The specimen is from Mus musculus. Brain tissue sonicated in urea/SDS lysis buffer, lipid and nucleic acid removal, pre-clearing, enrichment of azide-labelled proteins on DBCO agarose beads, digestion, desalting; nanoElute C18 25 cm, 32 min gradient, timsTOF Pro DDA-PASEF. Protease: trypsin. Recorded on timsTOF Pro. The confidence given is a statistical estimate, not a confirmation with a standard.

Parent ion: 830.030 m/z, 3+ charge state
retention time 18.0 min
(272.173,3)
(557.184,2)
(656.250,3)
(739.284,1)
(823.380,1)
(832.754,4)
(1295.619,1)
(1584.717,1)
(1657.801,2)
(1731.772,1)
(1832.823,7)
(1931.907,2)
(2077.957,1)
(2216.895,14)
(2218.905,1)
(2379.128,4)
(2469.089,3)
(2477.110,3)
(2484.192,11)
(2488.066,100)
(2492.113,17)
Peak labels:
ion	m/z
y2	272.173
b4	557.184
b5	656.250
b6-H2O	739.284
y13	1295.619
y15	1584.717
y16	1731.772
y17	1832.823
y18	1931.907
b20	2216.895
parent	2488.066
Leading candidate: C(pyrocam)HEFVTFEC(cam)PGAGKGPQTDDPR
Chance of being right: 35%
Other contenders: none of these, 65%